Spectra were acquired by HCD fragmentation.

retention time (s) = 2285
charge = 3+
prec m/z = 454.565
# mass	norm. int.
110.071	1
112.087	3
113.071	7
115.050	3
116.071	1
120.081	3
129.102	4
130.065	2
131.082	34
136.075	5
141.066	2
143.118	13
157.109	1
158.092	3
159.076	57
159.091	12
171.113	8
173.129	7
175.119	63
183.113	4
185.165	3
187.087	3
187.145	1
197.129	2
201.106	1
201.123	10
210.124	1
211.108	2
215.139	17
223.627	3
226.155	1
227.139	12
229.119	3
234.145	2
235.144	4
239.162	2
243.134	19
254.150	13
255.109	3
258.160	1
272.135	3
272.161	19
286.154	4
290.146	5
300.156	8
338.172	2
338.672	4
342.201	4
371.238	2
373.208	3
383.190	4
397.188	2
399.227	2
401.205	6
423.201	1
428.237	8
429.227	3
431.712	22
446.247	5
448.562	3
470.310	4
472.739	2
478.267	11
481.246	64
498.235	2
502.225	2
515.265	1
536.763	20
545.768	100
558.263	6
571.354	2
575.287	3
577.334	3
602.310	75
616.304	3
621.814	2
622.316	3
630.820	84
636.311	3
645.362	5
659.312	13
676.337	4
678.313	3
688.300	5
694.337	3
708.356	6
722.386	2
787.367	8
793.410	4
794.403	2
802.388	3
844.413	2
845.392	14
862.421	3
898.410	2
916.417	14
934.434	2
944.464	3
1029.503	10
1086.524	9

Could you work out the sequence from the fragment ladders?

Precursor neutral mass is 1360.673 Da (m/z 454.565, charge state 3+).

Take water plus a proton (19.018) as the start and read the y series from the C-terminus:
y1 175.119: +156.101 = R
y2 290.146: +115.027 = D
y3 446.247: +156.101 = R
y4 575.287: +129.040 = E
y5 676.337: +101.050 = T
y6 862.421: +186.084 = W
Going from the last y ion to the whole peptide (MH+): 499.26 = residues not identified by this step

b ladder (N-terminus first), start = proton (1.007):
b2 159.076: +158.069 = a gap, perhaps A + S, or G + T
b3 272.161: +113.085 = L/I
b4 401.205: +129.044 = E

Given the precursor mass, the b ion at 401.205 and the y ion at 862.421 break bonds that are 99.06 apart: V

The steps fix [158.069 Da]LEVWTERDR, where a mass stands for residues that they leave open. Leu and Ile weigh the same, so both are written L.

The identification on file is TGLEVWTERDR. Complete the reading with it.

Gap 158.069 -> TG (158.069)
Its calculated mass is 1360.674 Da, and the precursor gives 1360.673.

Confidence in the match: 0.99
Labelled peaks:
- 175.119: y1
- 290.146: y2
- 446.247: y3
- 223.627: y3++
- 575.287: y4
- 676.337: y5
- 338.672: y5++
- 862.421: y6
- 431.712: y6++
- 481.246: y7++
- 545.768: y8++
- 602.310: y9++
- 630.820: y10++
- 159.076: b2
- 272.161: b3
- 401.205: b4
- 157.109: y1-H2O
- 158.092: y1-NH3
- 272.135: y2-H2O
- 428.237: y3-H2O
- 558.263: y4-NH3
- 659.312: y5-NH3
- 844.413: y6-H2O
- 845.392: y6-NH3
- 423.201: y6-NH3++
- 944.464: y7-NH3
- 536.763: y8-H2O++
- 621.814: y10-H2O++
- 141.066: b2-H2O
- 254.150: b3-H2O
- 383.190: b4-H2O
- 131.082: a2
- 373.208: a4
- 448.562: precursor-H2O+++
- 143.118: internal GL-CO
- 171.113: internal GL
- 201.123: internal EV-CO
- 211.108: internal EV-H2O
- 215.139: internal LE-CO
- 229.119: internal EV
- 243.134: internal LE
- 258.160: internal VW-CO
- 286.154: internal VW
- 300.156: internal GLE
- 342.201: internal LEV
- 502.225: internal TERD
- 112.087: R-NH3 immonium
- 159.091: W immonium
- 622.316: y10-H2O++ iso1